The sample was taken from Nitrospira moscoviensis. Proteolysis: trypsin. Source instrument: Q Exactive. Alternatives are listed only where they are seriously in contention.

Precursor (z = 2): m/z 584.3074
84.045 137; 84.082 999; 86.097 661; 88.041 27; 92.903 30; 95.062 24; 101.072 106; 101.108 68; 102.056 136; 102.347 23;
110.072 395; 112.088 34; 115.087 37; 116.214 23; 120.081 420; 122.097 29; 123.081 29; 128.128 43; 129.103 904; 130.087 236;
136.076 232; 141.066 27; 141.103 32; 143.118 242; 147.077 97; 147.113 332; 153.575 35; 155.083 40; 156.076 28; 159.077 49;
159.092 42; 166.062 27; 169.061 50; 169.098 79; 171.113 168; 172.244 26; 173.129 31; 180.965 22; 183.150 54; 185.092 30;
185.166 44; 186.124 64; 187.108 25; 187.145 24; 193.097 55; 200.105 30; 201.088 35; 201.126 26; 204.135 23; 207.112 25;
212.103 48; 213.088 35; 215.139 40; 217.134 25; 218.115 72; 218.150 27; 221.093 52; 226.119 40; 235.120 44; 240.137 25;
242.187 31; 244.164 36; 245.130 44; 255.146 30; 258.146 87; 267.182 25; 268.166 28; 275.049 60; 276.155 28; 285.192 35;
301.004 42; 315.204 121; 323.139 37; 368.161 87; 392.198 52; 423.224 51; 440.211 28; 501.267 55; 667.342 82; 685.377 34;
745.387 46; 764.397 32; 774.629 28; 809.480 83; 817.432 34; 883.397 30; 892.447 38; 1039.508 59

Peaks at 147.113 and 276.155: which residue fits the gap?
Gap: 129.042 | Match: glutamate (E) | Residue mass: 129.043

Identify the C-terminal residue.
Lysine, written K.

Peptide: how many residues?
Length: 10 residues.

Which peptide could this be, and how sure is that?
KGVSEPFFEK, 0.99

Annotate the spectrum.
m/z 84.05: imm. E-H2O
m/z 84.08: imm. K-NH3
m/z 101.11: a1
m/z 102.06: imm. E
m/z 120.08: imm. F
m/z 129.10: y1-H2O
m/z 130.09: y1-NH3
m/z 147.11: y1
m/z 169.10: b2-NH3
m/z 186.12: b2
m/z 258.15: y2-H2O
m/z 267.18: b3-H2O
m/z 268.17: b3-NH3
m/z 276.16: y2
m/z 285.19: b3
m/z 392.20: int(PFF)
m/z 423.22: y3
m/z 501.27: b5
m/z 667.34: y5
m/z 745.39: b7
m/z 1039.51: y9

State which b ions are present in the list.
b2, b3, b5 and b7.

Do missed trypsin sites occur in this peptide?
After K1; 1 in total.

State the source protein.
Sulfide-quinone reductase (sqr, A0A0K2GHC5), residues 391 to 400.